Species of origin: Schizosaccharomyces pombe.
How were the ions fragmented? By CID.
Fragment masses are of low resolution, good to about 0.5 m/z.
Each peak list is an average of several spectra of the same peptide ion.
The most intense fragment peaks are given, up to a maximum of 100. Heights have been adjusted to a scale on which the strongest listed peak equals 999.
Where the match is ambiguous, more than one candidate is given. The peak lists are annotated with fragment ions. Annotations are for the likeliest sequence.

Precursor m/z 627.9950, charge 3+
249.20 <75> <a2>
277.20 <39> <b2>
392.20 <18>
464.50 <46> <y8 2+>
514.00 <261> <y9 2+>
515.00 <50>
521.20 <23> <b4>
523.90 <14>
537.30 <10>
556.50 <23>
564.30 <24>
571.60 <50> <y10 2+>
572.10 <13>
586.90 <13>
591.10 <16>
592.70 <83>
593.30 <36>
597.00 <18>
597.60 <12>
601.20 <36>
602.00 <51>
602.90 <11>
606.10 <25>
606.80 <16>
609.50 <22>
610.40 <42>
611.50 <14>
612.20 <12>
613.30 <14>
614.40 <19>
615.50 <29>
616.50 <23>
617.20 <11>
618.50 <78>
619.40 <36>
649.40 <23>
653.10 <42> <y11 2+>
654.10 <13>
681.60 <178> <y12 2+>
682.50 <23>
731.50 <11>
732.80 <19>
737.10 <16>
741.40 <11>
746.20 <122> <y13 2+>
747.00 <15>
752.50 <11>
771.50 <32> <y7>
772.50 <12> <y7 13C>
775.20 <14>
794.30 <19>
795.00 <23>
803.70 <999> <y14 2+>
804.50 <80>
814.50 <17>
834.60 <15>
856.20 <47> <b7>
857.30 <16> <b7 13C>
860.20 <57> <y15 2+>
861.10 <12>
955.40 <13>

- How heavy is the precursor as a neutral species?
  1880.963 Da, found by subtracting 1.00728 from the m/z and multiplying the difference by 3.

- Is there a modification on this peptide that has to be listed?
  No, none to report.

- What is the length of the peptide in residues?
  It has 16 residues.

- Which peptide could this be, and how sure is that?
  YLDEGYDVRPTIAITR (confident)

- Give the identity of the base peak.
  m/z 803.70 = y14 2+; the last 14 residues (DEGYDVRPTIAITR), charge 2+.

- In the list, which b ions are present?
  b2, b4 and b7.

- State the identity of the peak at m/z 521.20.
  The peak at m/z 521.20 belongs to b4, i.e. the first 4 residues (YLDE), charge 1+.